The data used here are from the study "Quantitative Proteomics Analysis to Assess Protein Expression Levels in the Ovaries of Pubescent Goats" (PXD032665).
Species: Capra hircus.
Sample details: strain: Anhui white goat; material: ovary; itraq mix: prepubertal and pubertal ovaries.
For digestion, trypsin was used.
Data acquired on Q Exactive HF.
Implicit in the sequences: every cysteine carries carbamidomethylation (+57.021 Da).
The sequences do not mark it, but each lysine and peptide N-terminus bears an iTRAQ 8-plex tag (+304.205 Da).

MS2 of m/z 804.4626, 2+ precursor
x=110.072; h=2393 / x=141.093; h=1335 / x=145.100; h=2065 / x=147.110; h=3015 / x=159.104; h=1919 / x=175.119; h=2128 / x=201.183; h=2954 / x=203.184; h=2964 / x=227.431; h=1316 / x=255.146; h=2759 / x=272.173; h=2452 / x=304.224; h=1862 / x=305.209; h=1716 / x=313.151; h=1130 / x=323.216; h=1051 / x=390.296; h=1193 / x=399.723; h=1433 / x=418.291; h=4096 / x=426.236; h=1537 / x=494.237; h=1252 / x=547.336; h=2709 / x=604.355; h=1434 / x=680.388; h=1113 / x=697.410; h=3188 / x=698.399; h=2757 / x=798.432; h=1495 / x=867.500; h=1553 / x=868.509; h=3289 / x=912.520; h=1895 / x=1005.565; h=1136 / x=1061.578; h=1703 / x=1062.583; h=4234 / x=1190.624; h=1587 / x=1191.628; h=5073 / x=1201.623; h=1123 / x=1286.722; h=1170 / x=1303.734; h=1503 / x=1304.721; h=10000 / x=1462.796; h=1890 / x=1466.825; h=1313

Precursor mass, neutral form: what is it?
1606.911 Da, where the mass equals 2 times (m/z − 1.00728).

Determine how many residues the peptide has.
12 amino acid residues.

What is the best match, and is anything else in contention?
LEGHGLPTNLPR
Confidence: 99%

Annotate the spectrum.
- 175.119: y1
- 272.173: y2
- 697.410: y6
- 867.500: y8
- 1061.578: y10
- 1190.624: y11
- 418.291: b1
- 547.336: b2
- 604.355: b3
- 798.432: b5
- 255.146: y2-NH3
- 390.296: a1
- 313.151: internal PTN
- 110.072: immonium H
- 305.209: whole tag

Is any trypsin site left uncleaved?
None present.

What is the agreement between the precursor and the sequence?
m/z (calc) = 804.4622; error = +0.5 ppm.

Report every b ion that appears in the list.
b1, b2, b3 and b5.

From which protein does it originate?
EH domain containing 2 (EHD2, A0A452EA50), residues 517 to 528; the same sequence is also encoded elsewhere (other genes: 1).